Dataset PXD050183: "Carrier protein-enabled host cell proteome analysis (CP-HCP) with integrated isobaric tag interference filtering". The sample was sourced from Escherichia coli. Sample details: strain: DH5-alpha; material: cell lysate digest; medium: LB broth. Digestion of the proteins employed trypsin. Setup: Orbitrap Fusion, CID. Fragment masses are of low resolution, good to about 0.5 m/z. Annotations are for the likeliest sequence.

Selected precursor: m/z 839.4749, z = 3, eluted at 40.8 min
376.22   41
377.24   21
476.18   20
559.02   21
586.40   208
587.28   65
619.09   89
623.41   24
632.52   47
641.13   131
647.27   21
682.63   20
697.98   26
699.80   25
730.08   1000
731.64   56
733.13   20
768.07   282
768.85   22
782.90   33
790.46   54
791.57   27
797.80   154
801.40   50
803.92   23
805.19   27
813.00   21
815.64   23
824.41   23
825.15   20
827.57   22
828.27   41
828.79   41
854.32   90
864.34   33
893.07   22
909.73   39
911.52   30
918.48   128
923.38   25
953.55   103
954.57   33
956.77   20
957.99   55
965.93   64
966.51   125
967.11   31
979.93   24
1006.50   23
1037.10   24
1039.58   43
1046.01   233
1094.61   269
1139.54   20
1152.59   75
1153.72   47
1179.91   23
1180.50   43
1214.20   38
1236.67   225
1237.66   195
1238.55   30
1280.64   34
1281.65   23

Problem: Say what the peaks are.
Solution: 376.22 y1, 586.40 y3, 587.28 y3 M+1, 619.09 y9 2+, 641.13 b10 2+, 730.08 y16 3+, 768.07 y17 3+, 790.46 y5, 791.57 y5 M+1, 797.80 y10 2+, 854.32 y11 2+, 918.48 y12 2+, 923.38 b9, 953.55 y6 or y13 2+, 1046.01 y15 2+, 1094.61 y16 2+, 1139.54 y8, 1236.67 y9, 1237.66 y9 M+1, 1280.64 b10, 1281.65 b10 M+1

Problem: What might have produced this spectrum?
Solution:
1. TNNPPSAQIK[TMT6plex]PGEYGFPLK[TMT6plex] - 0.99

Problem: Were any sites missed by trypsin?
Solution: None.

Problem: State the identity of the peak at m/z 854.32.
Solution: The ion y11 2+ gives the peak at m/z 854.32; it corresponds to the last 11 residues (IKPGEYGFPLK), charge 2+.

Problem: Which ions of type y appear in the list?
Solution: y1, y3, y5, y8, y9, y10, y11, y12, y15, y16 and y17.

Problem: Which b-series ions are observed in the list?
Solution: b9 and b10.